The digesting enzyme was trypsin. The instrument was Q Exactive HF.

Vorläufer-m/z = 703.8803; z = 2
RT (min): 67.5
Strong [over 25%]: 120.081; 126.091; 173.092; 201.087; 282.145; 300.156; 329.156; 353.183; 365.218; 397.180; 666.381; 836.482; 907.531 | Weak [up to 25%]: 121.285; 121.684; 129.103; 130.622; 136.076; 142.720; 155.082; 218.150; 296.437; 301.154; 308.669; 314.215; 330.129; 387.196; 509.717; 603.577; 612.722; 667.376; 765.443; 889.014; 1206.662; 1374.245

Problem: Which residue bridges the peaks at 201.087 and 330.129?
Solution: Between the peaks lies a gap of 129.042, matching glutamate (E), for which the residue mass is 129.043.

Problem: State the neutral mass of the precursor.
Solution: A neutral mass of 1405.746 Da follows from (m/z − 1.00728) × 2.

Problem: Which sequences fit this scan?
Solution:
1. AEEK(+42.01)AAVTSLFAK (confidence 0.99)

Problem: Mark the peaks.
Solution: 120.081 Imm-F, 126.091 Imm-K(ac)-NH3, 129.103 y1-H2O+, 173.092 a2+, 201.087 b2+, 218.150 y2+, 282.145 internal EK(+42.01)-H2O, 300.156 internal EK(+42.01), 330.129 b3+, 365.218 y3+, 666.381 y6+, 765.443 y7+, 836.482 y8+, 907.531 y9+, 1206.662 y11+

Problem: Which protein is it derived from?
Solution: Hemoglobin fetal subunit beta (P02081, Bos taurus), residues 4 to 16.